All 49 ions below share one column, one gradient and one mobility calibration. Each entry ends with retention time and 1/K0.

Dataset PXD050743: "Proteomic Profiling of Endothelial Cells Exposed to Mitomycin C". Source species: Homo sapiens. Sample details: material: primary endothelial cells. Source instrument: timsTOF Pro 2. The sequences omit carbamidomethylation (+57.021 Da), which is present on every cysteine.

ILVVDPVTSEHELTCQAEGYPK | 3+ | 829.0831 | 41.6 min | 0.967
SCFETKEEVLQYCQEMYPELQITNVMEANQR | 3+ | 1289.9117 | 54.5 min | 1.168
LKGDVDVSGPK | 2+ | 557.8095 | 10.3 min | 0.904
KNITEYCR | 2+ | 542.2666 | 8.0 min | 0.882
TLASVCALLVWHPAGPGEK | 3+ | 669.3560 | 53.8 min | 0.881
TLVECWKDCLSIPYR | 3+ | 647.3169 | 46.2 min | 0.853
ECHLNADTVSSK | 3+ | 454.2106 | 8.8 min | 0.788
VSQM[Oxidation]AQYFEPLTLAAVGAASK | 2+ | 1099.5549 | 54.2 min | 1.268
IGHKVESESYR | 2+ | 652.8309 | 6.6 min | 0.963
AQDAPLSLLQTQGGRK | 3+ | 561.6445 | 30.8 min | 0.836
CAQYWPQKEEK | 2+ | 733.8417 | 12.8 min | 1.041
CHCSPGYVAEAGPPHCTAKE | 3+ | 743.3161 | 11.7 min | 0.988
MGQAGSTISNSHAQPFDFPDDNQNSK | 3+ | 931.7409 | 29.4 min | 0.997
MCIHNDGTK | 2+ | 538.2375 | 6.7 min | 0.875
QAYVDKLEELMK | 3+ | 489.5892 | 42.0 min | 0.797
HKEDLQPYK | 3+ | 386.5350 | 7.5 min | 0.700
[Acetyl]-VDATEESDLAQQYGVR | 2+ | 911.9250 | 35.6 min | 1.156
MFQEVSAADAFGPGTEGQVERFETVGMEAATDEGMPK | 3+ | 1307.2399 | 55.8 min | 1.274
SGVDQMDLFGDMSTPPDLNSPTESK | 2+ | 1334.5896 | 52.7 min | 1.341
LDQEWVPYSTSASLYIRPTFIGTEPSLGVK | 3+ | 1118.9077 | 58.4 min | 1.104
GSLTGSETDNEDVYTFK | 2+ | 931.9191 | 27.6 min | 1.121
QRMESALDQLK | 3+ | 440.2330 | 20.0 min | 0.760
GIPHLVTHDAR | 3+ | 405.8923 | 13.3 min | 0.750
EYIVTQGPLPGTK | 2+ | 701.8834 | 29.2 min | 1.000
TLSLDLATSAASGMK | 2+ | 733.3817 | 41.1 min | 1.031
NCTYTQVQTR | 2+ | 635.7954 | 9.5 min | 0.931
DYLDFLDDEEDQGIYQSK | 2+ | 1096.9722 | 52.3 min | 1.230
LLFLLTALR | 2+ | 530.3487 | 61.3 min | 0.880
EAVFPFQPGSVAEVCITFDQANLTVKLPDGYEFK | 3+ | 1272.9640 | 61.6 min | 1.165
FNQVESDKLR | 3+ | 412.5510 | 11.5 min | 0.755
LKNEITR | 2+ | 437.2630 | 7.3 min | 0.810
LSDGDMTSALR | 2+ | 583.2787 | 24.0 min | 0.897
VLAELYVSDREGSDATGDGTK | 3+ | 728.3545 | 25.7 min | 0.979
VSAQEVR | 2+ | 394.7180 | 7.1 min | 0.753
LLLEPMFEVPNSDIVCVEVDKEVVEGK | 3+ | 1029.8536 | 60.2 min | 1.172
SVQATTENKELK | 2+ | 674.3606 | 7.9 min | 1.008
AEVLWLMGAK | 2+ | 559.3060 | 49.3 min | 0.866
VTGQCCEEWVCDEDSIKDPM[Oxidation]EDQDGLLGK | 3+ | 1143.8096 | 36.9 min | 1.080
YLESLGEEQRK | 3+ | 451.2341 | 13.9 min | 0.797
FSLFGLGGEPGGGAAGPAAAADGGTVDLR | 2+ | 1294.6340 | 56.9 min | 1.327
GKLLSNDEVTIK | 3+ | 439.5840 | 20.7 min | 0.757
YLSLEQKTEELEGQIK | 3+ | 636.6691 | 35.7 min | 0.916
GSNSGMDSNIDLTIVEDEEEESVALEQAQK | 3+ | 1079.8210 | 53.2 min | 1.157
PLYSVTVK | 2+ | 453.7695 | 21.7 min | 0.811
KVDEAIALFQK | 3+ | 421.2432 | 31.4 min | 0.751
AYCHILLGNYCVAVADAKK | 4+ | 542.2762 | 34.2 min | 0.858
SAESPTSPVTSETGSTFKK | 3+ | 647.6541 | 16.2 min | 0.873
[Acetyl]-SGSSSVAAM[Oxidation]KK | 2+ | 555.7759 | 6.3 min | 0.922
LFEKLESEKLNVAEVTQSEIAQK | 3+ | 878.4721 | 42.1 min | 1.018